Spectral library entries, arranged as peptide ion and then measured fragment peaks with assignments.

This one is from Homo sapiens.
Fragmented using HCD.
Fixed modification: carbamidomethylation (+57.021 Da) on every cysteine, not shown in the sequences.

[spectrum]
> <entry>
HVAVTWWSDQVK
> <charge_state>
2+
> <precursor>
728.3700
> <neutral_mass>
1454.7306
        m/z intensity %         ion
-----------------------------------
   110.0718          86  H immonium
   120.0812           6
   129.1027          25      y1-H2O
   130.0655           3
   130.0865          15      y1-NH3
   136.0761          13
   138.0665           6
   143.1182           2
   147.1130          18          y1
   155.0817           4
   159.0921           9  W immonium
   164.1185          32
   166.0609           3
   182.0936           2
   185.1298           2
   192.1137           6
   197.1282           2
   203.0665           3      int SD
   209.1401         100          a2
   215.1391           8
   220.1094           2
   235.1208           2
   237.1352          74          b2
   246.1811           3          y2
   258.1087           2
   275.1716           7
   288.1349           2      int TW
   290.1617          34      b3-H2O
   292.1396           6
   308.1723          13          b3
   310.1771          12
   319.1494           2
   320.1362          17
   328.1647           3
   356.2284           8      y3-H2O
   357.2129           7      y3-NH3
   374.2412           9          y3
   379.2460           2          a4
   406.1742           3
   407.2382          12          b4
   423.2594           3
   440.2308           3
   449.5323           3
   460.2914           2
   475.2508          11
   486.2086           3
   489.2661           3          y4
   490.2792           3      b5-H2O
   517.2031           3    int WSDQ
   576.3000          17          y5
   588.3388           2
   644.3151           3
   644.8263           3
   694.3740           3          b6
   700.3134           2
   762.3830          10          y6
   768.4286          11
   950.4649           3
  1049.5109          11          y8
  1148.5724           6          y9
  1149.5831           6        y9+i
  1219.6084          29         y10
  1318.6941           3         y11
  1319.6683           3
Posterior probability: 99%